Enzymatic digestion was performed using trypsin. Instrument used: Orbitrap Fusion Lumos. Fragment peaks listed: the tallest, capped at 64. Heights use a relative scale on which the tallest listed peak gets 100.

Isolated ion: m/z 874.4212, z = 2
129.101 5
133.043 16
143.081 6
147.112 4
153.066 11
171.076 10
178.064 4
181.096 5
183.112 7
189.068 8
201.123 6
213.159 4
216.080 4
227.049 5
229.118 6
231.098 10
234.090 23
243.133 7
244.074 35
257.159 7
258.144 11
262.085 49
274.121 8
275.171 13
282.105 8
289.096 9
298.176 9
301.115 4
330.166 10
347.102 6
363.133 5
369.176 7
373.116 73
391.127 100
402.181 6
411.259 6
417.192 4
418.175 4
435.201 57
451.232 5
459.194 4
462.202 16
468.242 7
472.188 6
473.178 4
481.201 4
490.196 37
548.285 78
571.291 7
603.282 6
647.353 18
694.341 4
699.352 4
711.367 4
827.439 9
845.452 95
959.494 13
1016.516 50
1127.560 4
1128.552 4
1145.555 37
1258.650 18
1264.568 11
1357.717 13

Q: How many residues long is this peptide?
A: 15 residues in total.

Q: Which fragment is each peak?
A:
mz,ion
391.127,b3
845.452,y7
548.285,y4
373.116,b3-H2O
435.201,y3
1016.516,y9
262.085,b2
1145.555,y10
490.196,b4
244.074,b2-H2O
234.090,a2
1258.650,y11
647.353,y5
133.043,a1
462.202,a4
275.171,y2
959.494,y8
1357.717,y12
258.144,y2-NH3
330.166,internal TEV
231.098,internal TE
289.096,internal C[Carbamidomethyl]Q
827.439,y7-H2O
298.176,internal PTV
274.121,internal LC[Carbamidomethyl]
571.291,internal PTVLC[Carbamidomethyl]
243.133,internal LE
257.159,y2-H2O
183.112,internal TV-H2O
402.181,internal LC[Carbamidomethyl]Q
472.188,b4-H2O
603.282,b5
201.123,internal TV
229.118,internal EV
411.259,internal PTVL
129.101,y1-H2O
363.133,a3
147.112,y1
418.175,y3-NH3
417.192,y3-H2O
213.159,internal VL
699.352,internal PTVLC[Carbamidomethyl]Q
301.115,internal EGN

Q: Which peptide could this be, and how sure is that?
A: {"C[Carbamidomethyl]TEVLEGNPTVLC[Carbamidomethyl]QK": 0.99}

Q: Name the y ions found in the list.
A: y1, y2, y3, y4, y5, y7, y8, y9, y10, y11 and y12.

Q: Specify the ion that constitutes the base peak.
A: You are looking at b3 at m/z 391.127, which corresponds to the first 3 residues (CTE), charge 1+.

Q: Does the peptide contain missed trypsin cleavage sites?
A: No.

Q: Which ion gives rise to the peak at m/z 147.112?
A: At m/z 147.112: y1, corresponding to the last residue (K), charge 1+.